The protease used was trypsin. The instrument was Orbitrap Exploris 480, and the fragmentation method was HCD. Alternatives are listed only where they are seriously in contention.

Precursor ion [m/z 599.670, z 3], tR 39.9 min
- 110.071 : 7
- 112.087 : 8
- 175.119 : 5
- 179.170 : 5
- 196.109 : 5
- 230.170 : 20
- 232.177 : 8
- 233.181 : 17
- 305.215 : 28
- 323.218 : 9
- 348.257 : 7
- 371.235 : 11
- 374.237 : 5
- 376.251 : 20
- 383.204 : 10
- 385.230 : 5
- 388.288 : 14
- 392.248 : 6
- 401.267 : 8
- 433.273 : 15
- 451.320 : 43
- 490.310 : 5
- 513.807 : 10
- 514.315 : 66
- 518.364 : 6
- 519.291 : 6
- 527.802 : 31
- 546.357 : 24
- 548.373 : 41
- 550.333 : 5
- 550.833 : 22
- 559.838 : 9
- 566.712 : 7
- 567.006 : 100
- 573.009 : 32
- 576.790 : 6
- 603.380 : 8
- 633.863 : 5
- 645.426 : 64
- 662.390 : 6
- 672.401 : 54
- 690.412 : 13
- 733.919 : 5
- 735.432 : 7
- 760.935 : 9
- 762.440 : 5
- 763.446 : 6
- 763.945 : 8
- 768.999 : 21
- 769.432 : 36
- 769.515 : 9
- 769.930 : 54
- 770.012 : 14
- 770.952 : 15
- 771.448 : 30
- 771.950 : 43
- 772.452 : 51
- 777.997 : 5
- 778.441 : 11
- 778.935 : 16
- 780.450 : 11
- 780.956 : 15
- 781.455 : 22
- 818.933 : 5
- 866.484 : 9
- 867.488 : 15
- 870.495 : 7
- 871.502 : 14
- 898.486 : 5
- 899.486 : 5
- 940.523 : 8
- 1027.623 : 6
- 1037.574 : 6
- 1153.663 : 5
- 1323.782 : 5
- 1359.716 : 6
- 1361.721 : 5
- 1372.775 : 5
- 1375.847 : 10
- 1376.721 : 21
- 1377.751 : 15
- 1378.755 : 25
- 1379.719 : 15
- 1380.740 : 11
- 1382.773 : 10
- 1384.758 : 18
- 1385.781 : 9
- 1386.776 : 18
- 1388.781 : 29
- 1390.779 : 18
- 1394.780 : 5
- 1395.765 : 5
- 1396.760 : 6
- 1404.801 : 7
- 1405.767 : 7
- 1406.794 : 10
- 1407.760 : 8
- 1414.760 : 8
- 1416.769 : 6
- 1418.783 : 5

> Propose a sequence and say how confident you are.
(tmtpro)-AGLGS(ph)PERPPK(tmtpro)
Estimated probability: 99%

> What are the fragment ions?
* 112.09 = immonium R-NH3
* 305.22 = intact tag
* 323.22 = y3++
* 348.26 = a1
* 376.25 = b1
* 383.20 = PER internal
* 401.27 = y4++
* 433.27 = b2
* 451.32 = y1
* 514.32 = y6++
* 518.36 = a3
* 527.80 = b8-H3PO4++
* 546.36 = b3
* 548.37 = y2
* 567.01 = parent-H3PO4+++
* 576.79 = b8++
* 603.38 = b4
* 645.43 = y3
* 662.39 = y10-H3PO4++
* 672.40 = b5-H3PO4
* 1027.62 = y6
* 1153.66 = y8-H3PO4
* 1323.78 = y10-H3PO4

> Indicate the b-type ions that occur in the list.
b1, b2, b3, b4 and b8.